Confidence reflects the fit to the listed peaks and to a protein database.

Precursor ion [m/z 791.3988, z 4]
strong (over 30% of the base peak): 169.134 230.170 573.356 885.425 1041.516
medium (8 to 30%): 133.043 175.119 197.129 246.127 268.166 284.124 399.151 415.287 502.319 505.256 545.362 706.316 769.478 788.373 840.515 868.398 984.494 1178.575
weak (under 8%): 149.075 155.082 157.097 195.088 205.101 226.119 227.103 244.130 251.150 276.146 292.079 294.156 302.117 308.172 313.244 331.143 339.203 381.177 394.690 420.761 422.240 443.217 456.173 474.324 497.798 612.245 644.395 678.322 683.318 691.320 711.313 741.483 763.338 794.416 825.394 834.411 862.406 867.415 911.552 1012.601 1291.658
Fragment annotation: 175.119 y1 +R, 505.256 y4 +C[+57.0215]AV, 691.320 y6 +GE, 788.373 y7 +P, 394.690 y7 2+, 885.425 y8 +P, 443.217 y8 2+, 984.494 y9 +V, 1041.516 y10 +G, 1178.575 y11 +H, 1291.658 y12 +L, 573.356 b4, 769.478 b6 +PV, 840.515 b7 +A, 420.761 b7 2+, 911.552 b8 +A, 1012.601 b9 +T, 867.415 y8-H2O, 868.398 y8-NH3, 497.798 b9-H2O 2+, 545.362 a4, 741.483 a6, 155.082 int(GP), 157.097 int(GV), 169.134 int(PV-CO), 195.088 int(HG), 197.129 int(PV), 226.119 int(AAT-H2O), 227.103 int(PE), 244.130 int(AAT), 251.150 int(LH), 268.166 int(PVA), 284.124 int(GPE), 292.079 int(MC[+57.0215]), 294.156 int(HGV), 308.172 int(LHG), 331.143 int(C[+57.0215]IG), 339.203 int(PVAA), 381.177 int(PPGE), 399.151 int(PEGD), 415.287 int(GK[+229.1629]), 502.319 int(SGK[+229.1629]), 612.245 int(PPGEC[+57.0215]A), 133.043 imm C(cam), 230.170 cleaved tag
Match: ASGK[+229.1629]PVAATMC[+57.0215]IGPEGDLHGVPPGEC[+57.0215]AVR - near certain
Theoretical neutral mass: 3161.5623 Da
Precursor error: +1.2 ppm
Explained intensity: 85%
Bonds covered: 14 of 28
From protein: Betaine--homocysteine S-methyltransferase 1 (Bhmt, O35490)
Residues: 176-204
Organism: Mus musculus
Observed mass: 3161.566 Da
Residues the ladder does not order: A1-K4, P5-V6, M10-D17, G24-E25, C26-V28

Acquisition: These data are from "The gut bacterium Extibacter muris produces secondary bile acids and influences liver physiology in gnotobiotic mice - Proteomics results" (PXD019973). The sample material stems from Mus musculus. The sample: material: liver. Digest: trypsin. MS/MS acquired on Q Exactive HF.